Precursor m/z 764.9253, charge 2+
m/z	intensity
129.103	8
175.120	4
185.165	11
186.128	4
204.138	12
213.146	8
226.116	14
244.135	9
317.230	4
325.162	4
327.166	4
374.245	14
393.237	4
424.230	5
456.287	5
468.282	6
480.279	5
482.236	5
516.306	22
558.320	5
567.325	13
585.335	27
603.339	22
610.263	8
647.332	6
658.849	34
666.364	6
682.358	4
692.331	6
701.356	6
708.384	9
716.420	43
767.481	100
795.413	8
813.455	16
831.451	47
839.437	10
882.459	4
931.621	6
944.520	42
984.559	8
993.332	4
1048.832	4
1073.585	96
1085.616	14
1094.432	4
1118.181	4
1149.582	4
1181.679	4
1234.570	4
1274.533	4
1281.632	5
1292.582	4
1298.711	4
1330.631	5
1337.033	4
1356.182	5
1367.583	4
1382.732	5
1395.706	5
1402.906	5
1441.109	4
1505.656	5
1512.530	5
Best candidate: LVDKELDLSAAGLGK 99%
Chemical formula: C67H117N17O23 | Monoisotopic mass: 1527.8508 Da | Precursor error: -9.7 ppm | Matched intensity: 57% | Cleavages seen: 12 of 14 | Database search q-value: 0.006 | Stretches of unproven order: D3-K4
Ion assignments: [(1073.585, "y11"), (831.451, "y9"), (716.420, "y8"), (944.520, "y10"), (658.849, "y13^2"), (585.335, "b5"), (516.306, "y6"), (603.339, "y7"), (813.455, "b7"), (374.245, "y4"), (567.325, "b5-H2O"), (204.138, "y2"), (185.165, "a2"), (708.384, "y14^2"), (795.413, "b7-H2O"), (129.103, "y1-H2O"), (456.287, "b4"), (1382.732, "b14"), (317.230, "y3"), (1298.711, "y13-H2O")]

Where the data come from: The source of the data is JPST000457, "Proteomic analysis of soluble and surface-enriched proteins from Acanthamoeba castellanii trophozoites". Trophozoite soluble and surface-enriched protein fractions separated by SDS-PAGE; excised bands in-gel digested; peptides analysed by nanoESI LC-MS/MS. Experimental condition: organism: Acanthamoeba castellanii; material: trophozoite cells; method: SDS-PAGE gel bands, nanoESI LC-MS/MS. For digestion, trypsin was used.